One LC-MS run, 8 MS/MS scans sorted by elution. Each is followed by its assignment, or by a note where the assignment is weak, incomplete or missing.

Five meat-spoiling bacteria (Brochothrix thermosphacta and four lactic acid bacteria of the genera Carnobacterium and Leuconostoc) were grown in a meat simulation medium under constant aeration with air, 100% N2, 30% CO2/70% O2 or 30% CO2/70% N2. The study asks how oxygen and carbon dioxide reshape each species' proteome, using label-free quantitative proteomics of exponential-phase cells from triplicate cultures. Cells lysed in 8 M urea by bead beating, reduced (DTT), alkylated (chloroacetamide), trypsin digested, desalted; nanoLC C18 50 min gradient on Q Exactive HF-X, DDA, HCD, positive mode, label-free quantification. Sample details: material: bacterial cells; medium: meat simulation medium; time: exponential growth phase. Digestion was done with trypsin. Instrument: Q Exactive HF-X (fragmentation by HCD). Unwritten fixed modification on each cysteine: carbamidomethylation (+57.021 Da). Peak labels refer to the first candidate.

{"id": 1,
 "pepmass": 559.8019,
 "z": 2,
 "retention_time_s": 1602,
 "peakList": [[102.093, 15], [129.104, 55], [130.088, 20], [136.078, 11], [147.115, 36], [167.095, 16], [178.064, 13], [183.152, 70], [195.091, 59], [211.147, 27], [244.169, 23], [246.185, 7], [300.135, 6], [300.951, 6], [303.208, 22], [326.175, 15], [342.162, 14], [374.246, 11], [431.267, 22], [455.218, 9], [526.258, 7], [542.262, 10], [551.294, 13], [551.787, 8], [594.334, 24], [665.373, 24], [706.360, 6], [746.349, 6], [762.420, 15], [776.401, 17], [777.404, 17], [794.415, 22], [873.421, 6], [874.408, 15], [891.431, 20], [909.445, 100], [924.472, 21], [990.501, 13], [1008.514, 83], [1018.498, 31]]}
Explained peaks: -
Best match: none found

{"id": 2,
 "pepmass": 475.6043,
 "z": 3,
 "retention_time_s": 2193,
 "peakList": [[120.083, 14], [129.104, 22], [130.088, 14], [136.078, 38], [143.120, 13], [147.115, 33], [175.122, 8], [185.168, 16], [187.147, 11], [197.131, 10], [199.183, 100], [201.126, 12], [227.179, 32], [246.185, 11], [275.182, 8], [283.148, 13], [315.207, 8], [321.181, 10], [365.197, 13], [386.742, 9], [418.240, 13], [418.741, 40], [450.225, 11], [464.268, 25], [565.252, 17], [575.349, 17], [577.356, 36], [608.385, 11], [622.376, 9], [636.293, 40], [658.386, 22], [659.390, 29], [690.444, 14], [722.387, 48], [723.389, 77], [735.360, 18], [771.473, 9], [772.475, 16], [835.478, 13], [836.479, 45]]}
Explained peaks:
y6 636.293
b5 577.356
y1 147.115
b4 464.268
y1-18 129.104
y7 735.360
y5 565.252
b7-17 772.475
y1-17 130.088
b6 690.444
b3 365.197
y4 450.225
y3 321.181
b7-17^2 386.742
Best match: INHVIIVADESSK - confident

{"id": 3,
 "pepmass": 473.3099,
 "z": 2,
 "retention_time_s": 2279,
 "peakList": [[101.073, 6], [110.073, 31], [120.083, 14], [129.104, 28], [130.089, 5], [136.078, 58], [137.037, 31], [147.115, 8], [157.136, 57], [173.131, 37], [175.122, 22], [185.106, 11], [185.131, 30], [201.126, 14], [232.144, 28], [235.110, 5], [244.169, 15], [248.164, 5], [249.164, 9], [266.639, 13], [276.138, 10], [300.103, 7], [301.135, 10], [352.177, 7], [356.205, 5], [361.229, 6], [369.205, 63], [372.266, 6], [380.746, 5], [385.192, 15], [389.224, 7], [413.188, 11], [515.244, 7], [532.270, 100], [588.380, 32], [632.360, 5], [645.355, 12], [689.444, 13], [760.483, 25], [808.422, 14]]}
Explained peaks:
a2 157.136
b2 185.131
y1-18 129.104
y7 760.483
y2 244.169
immonium F 120.083
y6 689.444
int. AGF 276.138
y1 147.115
int. LAGF 389.224
y3 372.266
y7^2 380.746
y1-17 130.089
Best match: ALAGFIKPK with an M+1 precursor - confident

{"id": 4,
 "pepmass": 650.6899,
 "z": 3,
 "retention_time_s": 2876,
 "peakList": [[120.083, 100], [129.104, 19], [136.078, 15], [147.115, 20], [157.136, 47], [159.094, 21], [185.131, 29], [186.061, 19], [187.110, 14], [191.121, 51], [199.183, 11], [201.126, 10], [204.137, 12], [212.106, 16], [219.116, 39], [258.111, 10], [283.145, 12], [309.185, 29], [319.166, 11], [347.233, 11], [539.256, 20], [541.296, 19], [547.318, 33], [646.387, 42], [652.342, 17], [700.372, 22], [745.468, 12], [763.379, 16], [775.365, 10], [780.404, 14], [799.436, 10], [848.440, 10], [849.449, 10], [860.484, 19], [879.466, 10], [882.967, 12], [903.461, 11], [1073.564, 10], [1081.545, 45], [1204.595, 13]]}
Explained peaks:
immonium F 120.083
a2 157.136
y6 646.387
y5 547.318
b2 185.131
y1 147.115
y8 860.484
y1-18 129.104
b12^2 652.342
b11 1204.595
y16^2 882.967
y3 347.233
int. TV 201.126
int. EQ 258.111
Best match: ALEQVKGESFDVVAETVK with an M+1 precursor - fairly confident

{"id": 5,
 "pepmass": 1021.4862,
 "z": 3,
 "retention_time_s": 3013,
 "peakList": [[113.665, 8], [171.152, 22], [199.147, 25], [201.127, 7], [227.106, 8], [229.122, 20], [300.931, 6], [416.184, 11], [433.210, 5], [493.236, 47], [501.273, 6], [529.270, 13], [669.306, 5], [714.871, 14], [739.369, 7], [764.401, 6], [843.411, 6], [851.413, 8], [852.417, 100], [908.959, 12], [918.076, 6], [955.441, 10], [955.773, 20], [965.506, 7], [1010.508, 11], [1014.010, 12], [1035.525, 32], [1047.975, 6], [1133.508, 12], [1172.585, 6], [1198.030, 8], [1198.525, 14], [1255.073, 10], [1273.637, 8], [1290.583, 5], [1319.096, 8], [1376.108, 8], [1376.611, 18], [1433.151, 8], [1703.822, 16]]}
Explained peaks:
b2 199.147
a2 171.152
y24^3 isotope 955.773
y23^2 isotope 1376.611
y19^2 1198.525
y3-17 416.184
y24^3 955.441
y20^2 1255.073
y13^2 851.413
y23^2 1376.108
y22^2 1319.096
y16^2 1047.975
y3 433.210
y21^2 1290.583
Best match: VVLNGALEGDYN(deam)DHIEFINREDDEER - doubtful

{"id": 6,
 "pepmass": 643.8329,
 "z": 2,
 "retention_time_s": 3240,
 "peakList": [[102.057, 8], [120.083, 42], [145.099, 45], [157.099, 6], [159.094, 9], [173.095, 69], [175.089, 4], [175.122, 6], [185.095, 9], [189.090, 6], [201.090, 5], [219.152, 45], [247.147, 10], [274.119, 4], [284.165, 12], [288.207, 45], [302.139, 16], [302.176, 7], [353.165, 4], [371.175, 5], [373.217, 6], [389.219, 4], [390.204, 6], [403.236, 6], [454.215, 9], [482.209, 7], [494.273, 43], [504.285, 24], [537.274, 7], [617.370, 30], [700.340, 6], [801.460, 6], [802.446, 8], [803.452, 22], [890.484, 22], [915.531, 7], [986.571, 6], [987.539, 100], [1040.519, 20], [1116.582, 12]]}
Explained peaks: -
Best match: no confident match

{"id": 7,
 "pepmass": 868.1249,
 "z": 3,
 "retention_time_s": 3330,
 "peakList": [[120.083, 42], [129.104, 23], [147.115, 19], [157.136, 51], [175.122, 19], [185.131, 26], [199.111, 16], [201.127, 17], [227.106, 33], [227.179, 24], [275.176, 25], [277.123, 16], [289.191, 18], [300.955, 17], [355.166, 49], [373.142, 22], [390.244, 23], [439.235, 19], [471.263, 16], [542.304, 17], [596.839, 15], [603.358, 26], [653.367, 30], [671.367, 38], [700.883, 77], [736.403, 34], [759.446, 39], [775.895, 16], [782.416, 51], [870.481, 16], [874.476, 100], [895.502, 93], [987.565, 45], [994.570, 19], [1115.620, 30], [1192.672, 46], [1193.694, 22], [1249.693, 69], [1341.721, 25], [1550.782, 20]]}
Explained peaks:
y9 874.476
int. PEQ 355.166
y10 987.565
immonium F 120.083
y8 759.446
y13^2 671.367
y11 1115.620
y6 603.358
y13 1341.721
y1-18 129.104
y4 390.244
y1 147.115
y3 289.191
b6 542.304
b2 201.127
b9 870.481
b5 471.263
Best match: LSAQAAQSLFENPEQIDGVNVTAAK with an M+1 precursor - fairly confident

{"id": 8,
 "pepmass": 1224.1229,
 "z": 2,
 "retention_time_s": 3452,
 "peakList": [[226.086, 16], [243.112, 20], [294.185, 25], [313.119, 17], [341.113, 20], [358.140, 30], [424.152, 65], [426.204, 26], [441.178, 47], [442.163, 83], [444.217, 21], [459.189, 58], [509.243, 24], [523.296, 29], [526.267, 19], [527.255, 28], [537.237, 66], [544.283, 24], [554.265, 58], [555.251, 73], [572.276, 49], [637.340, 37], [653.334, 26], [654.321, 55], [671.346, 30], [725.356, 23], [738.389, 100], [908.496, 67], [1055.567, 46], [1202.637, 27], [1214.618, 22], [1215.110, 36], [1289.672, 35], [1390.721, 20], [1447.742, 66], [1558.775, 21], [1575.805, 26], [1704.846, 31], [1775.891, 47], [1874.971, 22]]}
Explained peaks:
y6 738.389
b4-17 442.163
b5-17 555.251
y8 908.496
y13 1447.742
b4 459.189
b5-18 554.265
b6-17 654.321
b5 572.276
y16 1775.891
b4-18 441.178
y9 1055.567
y5 637.340
parent-17^2 1215.110
y11 1289.672
y15 1704.846
b3 358.140
b6 671.346
y4 523.296
y10 1202.637
b6-18 653.334
y14 1575.805
y2 294.185
a5 544.283
b7-17 725.356
y17 1874.971
parent-18^2 1214.618
y14-17 1558.775
int. NDTI 444.217
b2 243.112
y12 1390.721
b3-17 341.113
b2-17 226.086
Best match: QNDTIVAEQGTSFFGITNTQFK with an M+1 precursor - confident